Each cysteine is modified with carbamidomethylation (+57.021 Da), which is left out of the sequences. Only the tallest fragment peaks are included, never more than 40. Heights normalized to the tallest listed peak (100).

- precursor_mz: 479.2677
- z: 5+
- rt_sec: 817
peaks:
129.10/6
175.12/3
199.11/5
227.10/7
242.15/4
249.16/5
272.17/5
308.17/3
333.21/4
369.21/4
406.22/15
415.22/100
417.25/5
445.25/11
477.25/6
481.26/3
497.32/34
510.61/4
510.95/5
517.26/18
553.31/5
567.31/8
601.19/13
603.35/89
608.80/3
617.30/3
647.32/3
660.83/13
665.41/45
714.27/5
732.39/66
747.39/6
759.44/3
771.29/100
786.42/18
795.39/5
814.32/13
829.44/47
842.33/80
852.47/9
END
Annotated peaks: {"175.12": "y1", "249.16": "y4 2+", "272.17": "y2", "308.17": "b3", "333.21": "y6 2+", "369.21": "y10 3+", "445.25": "y20 5+", "497.32": "y4", "553.31": "y10 2+", "665.41": "y6"}
Candidates: {"GLHAEGVRLPEKPDEVPAPKPR": "high, 90%"}
Modified residues: none; Elemental formula: C106H174N32O31; Calculated monoisotopic mass: 2391.3023 Da; Share of listed intensity explained: 15%; Backbone bonds with an ion: 7 of 21; Source protein: Corepressor complex CRC230 (BN1205_106750, A0A0F7V117); Residues: 1303-1324; Neutral mass: 2391.302 Da; Order taken from the database: G1-L2, A4-K12, P13-V16, P17-A18, P19-K20

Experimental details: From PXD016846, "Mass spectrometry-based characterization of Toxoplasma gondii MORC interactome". Species in the dataset: Toxoplasma gondii RH and Toxoplasma gondii PRU. Anti-FLAG M2 affinity purification of HA-Flag-MORC from parasite extracts, FLAG peptide elution, optional Superose 6 size exclusion, gel bands excised, in-gel trypsin digestion, nanoLC C18 25-min gradient, Orbitrap Velos Pro (RH) or Q Exactive Plus (Pru) MS/MS. The sample: genotype: HA-Flag-tagged MORC, ku80 knockout; material: parasite cell extract, affinity purified eluate gel band; treatment: anti-FLAG pull-down of MORC. Digest: trypsin.